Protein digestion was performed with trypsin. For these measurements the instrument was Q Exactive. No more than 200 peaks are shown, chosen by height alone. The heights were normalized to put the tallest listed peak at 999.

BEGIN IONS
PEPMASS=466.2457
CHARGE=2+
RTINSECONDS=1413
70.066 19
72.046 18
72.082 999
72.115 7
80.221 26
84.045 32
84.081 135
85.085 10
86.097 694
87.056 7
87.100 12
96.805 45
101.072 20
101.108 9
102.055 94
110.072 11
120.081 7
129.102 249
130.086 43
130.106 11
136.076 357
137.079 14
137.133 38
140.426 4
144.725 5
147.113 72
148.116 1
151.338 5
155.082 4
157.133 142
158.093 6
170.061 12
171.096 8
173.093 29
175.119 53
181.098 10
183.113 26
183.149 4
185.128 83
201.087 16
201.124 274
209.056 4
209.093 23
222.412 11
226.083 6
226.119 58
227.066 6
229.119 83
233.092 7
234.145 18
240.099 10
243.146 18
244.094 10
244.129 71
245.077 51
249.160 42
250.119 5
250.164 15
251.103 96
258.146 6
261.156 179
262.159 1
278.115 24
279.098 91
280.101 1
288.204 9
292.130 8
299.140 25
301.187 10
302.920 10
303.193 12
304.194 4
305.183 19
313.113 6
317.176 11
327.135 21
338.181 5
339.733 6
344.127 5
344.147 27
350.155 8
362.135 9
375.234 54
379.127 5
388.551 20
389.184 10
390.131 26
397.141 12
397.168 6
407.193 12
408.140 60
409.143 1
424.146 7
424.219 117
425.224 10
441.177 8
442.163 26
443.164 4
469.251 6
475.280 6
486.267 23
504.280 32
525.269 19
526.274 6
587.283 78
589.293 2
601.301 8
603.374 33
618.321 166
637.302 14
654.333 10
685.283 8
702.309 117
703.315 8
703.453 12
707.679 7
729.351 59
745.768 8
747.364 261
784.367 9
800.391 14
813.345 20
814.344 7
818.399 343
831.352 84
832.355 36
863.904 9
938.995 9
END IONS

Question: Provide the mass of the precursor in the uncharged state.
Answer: First m/z − 1.00728, then × 2: 930.477 Da.

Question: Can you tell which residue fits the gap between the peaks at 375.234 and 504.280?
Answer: Taking the difference yields 129.046, in agreement with glutamate (E), residue mass 129.043.

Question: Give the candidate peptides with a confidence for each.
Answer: IAENESLR
Confidence: 0.99

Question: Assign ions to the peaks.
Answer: 175.12 y1, 288.20 y2, 375.23 y3, 504.28 y4, 618.32 y5, 747.36 y6, 818.40 y7, 185.13 b2, 158.09 y1-NH3, 486.27 y4-H2O, 244.13 y4-NH3^2, 601.30 y5-NH3, 729.35 y6-H2O, 800.39 y7-H2O, 157.13 a2, 84.05 imm E-H2O, 86.10 imm L/I, 87.06 imm N, 102.06 imm E, 87.10 imm L/I iso1
Further peaks fit a co-eluting peptide: VEDYYNK, charge 2, m/z 465.71; its peaks: 147.11 y1, 229.12 b2, 261.16 y2, 344.15 b3, 424.22 y3, 587.28 y4, 702.31 y5, 831.35 y6